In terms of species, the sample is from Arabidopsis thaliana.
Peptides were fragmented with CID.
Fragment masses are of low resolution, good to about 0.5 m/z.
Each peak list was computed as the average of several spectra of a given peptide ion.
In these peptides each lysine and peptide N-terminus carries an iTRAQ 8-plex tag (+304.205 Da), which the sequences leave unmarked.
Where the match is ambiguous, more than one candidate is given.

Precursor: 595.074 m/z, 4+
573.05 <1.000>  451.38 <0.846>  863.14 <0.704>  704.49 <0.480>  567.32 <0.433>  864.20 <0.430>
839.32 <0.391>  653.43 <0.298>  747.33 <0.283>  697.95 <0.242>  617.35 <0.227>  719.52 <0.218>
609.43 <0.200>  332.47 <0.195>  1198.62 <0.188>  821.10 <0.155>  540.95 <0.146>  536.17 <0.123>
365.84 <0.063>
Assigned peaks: 451.38 y(1), 704.49 y(9) 2+, 863.14 y(11) 2+, 653.43 b(3), 839.32 b(4), 1198.62 b(7)
Hits:
1) NFSWMDIFEEIPIK | strong, 90%
Modified residues: only the fixed ones | Theoretical neutral mass: 2376.2649 Da | Matched intensity: 44% | Bonds covered: 5 of 13 | From protein: Eukaryotic translation initiation factor 3 subunit H (TIF3H1, Q9C5Z2) | Protein positions: 176-189 | Protein's organism: Arabidopsis thaliana